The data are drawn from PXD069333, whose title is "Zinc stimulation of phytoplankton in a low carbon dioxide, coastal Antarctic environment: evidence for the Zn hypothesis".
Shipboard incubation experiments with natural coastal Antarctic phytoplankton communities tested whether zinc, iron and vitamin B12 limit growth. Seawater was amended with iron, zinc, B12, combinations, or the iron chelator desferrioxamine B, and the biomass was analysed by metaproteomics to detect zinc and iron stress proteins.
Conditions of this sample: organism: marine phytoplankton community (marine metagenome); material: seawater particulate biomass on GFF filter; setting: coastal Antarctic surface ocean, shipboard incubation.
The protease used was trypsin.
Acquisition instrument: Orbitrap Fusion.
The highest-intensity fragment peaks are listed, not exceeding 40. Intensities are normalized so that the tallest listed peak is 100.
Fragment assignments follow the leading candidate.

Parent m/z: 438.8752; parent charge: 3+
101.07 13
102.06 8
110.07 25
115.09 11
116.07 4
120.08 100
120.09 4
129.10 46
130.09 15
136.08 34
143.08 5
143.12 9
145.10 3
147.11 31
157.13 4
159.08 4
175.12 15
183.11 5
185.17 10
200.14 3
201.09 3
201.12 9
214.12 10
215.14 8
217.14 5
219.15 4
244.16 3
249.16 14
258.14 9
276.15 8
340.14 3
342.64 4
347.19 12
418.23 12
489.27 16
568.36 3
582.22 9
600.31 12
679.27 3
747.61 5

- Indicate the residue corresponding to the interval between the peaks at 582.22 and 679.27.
  The step is 97.05; proline (P) has residue mass 97.05 and matches it.

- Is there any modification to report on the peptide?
  No, none to report.

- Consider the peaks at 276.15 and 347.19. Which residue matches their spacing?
  The residue mass of alanine (A) is 71.04, which matches the gap of 71.04.

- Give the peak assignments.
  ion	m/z
y1 +K	147.11
y2 +E	276.15
y3 +A	347.19
y4 +A	418.23
y5 +A	489.27
b6	582.22
b7 +P	679.27
b7++	340.14
y1-H2O	129.10
y1-NH3	130.09
y2-H2O	258.14
internal AA-CO	115.09
internal AA	143.08
internal SA	159.08
internal AE	201.09
internal AAA	214.12
immonium E	102.06
immonium H	110.07
immonium F	120.08

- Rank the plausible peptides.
  GSAHNDPFAAAEK
How sure: 99%
Next best: none close

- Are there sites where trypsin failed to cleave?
  The peptide contains none.

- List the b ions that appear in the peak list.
  b6 and b7.